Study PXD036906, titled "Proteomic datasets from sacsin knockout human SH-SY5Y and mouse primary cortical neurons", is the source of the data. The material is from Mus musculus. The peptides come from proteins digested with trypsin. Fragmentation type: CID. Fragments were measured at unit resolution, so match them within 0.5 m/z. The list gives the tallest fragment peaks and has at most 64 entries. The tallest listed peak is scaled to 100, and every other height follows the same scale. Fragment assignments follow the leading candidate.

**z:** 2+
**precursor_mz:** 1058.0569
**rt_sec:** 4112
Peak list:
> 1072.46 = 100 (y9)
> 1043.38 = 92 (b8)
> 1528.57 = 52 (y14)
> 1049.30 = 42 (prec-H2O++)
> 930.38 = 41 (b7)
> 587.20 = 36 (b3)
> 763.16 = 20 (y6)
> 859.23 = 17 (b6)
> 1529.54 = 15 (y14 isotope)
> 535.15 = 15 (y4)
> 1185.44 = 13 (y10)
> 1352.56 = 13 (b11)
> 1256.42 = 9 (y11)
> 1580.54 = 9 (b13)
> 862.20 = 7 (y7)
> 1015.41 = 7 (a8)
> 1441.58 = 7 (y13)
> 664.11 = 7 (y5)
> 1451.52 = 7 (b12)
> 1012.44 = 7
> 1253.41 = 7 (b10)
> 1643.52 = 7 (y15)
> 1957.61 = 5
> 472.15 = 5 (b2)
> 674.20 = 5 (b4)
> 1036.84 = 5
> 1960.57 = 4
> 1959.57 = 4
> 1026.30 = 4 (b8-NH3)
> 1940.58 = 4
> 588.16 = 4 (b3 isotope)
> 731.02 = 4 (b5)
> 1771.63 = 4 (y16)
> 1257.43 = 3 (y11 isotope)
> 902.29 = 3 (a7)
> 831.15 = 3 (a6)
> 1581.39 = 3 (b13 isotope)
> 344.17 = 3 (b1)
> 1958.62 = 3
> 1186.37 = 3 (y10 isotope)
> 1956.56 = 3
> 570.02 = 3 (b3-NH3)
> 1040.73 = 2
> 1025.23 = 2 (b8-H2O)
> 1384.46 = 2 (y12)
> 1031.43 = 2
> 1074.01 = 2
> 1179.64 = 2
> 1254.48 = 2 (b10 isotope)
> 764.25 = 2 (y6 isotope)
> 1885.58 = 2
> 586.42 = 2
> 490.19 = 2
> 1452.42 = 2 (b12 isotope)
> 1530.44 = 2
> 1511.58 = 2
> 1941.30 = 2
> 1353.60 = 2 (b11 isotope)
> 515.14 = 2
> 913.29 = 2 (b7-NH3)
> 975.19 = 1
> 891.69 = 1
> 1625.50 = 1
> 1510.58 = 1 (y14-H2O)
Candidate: [+229.1629]-NQDSGQAIPLVVESC[+57.0215]IR
Estimated probability: 99%
Explained intensity: 91%; Order not fixed by the main ion series: P9-L10, S14-R17